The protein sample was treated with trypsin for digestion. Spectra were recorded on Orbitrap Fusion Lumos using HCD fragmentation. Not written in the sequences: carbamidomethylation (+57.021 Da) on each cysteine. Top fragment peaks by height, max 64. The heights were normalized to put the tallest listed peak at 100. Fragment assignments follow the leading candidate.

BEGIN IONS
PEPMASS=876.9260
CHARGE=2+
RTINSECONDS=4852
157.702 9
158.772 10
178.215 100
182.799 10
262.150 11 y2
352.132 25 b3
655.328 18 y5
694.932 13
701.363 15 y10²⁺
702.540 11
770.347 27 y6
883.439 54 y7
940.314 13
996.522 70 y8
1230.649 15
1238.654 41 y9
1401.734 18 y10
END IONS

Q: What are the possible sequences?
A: MGYYK[GG]ILDVMYSR - confident, 99%

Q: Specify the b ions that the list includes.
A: b3.

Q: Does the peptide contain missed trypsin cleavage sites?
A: Zero missed sites.

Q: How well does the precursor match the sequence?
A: The calculated value is m/z 876.9260, and the resulting error is 0.0 ppm.